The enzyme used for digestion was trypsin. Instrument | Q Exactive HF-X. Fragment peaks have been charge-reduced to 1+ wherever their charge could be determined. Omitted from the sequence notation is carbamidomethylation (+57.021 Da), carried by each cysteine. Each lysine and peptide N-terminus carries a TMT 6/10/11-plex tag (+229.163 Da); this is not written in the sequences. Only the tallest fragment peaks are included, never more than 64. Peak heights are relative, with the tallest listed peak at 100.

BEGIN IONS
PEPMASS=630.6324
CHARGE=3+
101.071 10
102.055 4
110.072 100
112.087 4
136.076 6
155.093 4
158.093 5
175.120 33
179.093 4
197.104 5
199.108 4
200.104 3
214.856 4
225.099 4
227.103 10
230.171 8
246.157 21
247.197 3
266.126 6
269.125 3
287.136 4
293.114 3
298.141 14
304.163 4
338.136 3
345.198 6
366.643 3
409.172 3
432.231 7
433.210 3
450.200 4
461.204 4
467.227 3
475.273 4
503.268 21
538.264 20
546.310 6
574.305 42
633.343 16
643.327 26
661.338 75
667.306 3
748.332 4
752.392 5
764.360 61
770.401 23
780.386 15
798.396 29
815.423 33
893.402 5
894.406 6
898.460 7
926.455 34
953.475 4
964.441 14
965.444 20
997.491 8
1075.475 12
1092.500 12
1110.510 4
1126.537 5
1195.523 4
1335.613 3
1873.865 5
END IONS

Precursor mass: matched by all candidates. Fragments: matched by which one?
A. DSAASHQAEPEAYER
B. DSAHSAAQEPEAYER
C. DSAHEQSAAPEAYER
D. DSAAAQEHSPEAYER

A, namely DSAASHQAEPEAYER. b and y ions matched in the spectrum: 18 for A, 14 for B, 10 for C and 11 for D.

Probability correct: 99%
Assignments: 101.071 = imm. Q, 102.055 = imm. E, 110.072 = imm. H, 112.087 = imm. R-NH3, 136.076 = imm. Y, 158.093 = y1-NH3, 175.120 = y1, 197.104 = internal SH-CO, 199.108 = internal EP-CO, 200.104 = internal QA, 225.099 = internal SH, 227.103 = internal EP, 230.171 = tag ion, 266.126 = internal HQ, 287.136 = y2-NH3, 293.114 = internal YE, 298.141 = internal AEP, 304.163 = y2, 345.198 = b1, 432.231 = b2, 450.200 = y3-NH3, 461.204 = internal PEAY, 467.227 = y3, 475.273 = a3, 503.268 = b3, 538.264 = y4, 546.310 = a4, 574.305 = b4, 633.343 = a5, 643.327 = b5-H2O, 661.338 = b5, 667.306 = y5, 764.360 = y6, 770.401 = a6, 780.386 = b6-H2O, 798.396 = b6, 893.402 = y7, 898.460 = a7, 926.455 = b7, 964.441 = y8, 997.491 = b8, 1075.475 = y9-NH3, 1092.500 = y9, 1126.537 = b9, 1335.613 = b11-NH3